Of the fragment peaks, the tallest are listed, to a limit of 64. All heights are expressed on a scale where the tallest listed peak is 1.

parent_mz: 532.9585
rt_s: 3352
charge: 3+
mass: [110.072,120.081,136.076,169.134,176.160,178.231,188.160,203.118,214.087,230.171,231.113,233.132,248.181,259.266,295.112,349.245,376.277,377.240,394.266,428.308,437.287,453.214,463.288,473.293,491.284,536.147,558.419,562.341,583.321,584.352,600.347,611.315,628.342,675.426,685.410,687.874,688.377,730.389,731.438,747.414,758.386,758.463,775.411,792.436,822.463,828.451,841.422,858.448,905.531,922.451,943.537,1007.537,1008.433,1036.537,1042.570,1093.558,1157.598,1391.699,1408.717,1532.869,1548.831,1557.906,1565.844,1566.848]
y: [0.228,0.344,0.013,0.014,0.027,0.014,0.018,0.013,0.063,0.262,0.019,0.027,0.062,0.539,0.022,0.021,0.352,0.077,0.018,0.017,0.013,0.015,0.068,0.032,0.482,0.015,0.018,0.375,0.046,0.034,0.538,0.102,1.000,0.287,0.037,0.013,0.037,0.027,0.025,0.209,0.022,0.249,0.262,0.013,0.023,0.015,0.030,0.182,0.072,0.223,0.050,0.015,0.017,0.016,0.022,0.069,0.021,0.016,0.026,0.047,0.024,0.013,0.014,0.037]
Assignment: (tmt)-FNHFM(ox)LADK(tmt)
Certainty: 99%
Modified residues: a TMT 6/10/11-plex tag on the N-terminus, oxidation on M5 and a TMT 6/10/11-plex tag on K9
Molecular formula: C68[13C]8H115N15[15N]2O18S
Monoisotopic mass: 1595.8536 Da
Precursor mass error: +0.1 ppm
Cleavages seen: 7 of 8
Species: Bacillus subtilis
Precursor neutral mass: 1595.854 Da
Peak assignments: 110.072 -> imm H; 120.081 -> imm F; 230.171 -> whole tag; 295.112 -> internal-FM(ox); 349.245 -> a1; 376.277 -> y1; 377.240 -> b1; 453.214 -> b5-17^2; 463.288 -> a2; 473.293 -> y2-18; 491.284 -> b2; 562.341 -> y3; 600.347 -> a3; 611.315 -> b3-17; 628.342 -> b3; 675.426 -> y4; 747.414 -> a4; 758.386 -> b4-17; 758.463 -> y5-64; 775.411 -> b4; 822.463 -> y5; 858.448 -> b5-64; 905.531 -> y6-64; 922.451 -> b5; 1042.570 -> b7-64; 1157.598 -> b8-64

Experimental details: The sample is from Bacillus subtilis PY79. The sample: strain: PY79; material: mature spores; extract: high pH reversed-phase peptide fraction; fraction: 6. Protein digestion was performed with trypsin. The data come from Orbitrap Fusion.